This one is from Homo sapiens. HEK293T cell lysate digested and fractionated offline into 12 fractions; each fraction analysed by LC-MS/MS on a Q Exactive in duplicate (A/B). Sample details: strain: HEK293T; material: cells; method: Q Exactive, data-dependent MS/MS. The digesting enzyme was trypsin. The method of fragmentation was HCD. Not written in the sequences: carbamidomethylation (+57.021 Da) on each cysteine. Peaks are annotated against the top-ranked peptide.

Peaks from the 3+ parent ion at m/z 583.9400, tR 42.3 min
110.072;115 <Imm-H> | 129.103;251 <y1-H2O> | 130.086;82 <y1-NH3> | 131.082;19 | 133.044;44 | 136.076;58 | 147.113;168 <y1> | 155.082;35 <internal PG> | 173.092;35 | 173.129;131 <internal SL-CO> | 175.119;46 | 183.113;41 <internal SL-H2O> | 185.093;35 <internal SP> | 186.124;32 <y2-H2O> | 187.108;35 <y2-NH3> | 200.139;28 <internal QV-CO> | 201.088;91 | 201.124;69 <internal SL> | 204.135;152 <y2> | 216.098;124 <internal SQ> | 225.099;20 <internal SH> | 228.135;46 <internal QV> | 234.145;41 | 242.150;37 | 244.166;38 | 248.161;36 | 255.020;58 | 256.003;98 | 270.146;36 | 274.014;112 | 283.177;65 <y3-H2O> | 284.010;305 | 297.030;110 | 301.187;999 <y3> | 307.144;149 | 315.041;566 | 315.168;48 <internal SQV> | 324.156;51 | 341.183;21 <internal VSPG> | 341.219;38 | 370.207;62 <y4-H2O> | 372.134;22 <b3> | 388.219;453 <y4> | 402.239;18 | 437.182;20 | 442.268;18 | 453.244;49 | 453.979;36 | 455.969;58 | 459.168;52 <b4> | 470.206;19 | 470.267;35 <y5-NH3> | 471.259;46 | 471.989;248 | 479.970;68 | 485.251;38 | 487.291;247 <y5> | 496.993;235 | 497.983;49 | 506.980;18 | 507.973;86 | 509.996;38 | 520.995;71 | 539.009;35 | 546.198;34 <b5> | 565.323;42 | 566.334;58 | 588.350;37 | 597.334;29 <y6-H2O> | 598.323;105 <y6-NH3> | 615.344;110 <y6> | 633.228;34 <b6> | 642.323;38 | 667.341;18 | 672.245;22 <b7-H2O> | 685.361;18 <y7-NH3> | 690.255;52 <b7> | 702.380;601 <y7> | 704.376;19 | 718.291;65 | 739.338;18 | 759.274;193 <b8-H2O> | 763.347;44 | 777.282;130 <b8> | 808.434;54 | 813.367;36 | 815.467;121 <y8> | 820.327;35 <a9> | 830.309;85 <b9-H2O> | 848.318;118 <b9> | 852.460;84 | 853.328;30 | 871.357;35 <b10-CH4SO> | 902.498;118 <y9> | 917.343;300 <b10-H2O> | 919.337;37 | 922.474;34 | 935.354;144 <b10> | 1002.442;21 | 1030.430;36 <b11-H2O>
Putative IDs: {"M(+15.99)SHSSSGSASLSQVSPGK": "near certain, 99%"}
Formula: C69H116N22O29S
Monoisotopic mass: 1748.7999 Da
Matched intensity: 60%
Bonds covered: 15 of 17
Protein match: Transcription factor SPT20 homolog (SUPT20H, Q8NEM7)
Location: 423-440
Residues the ladder does not order: M1-H3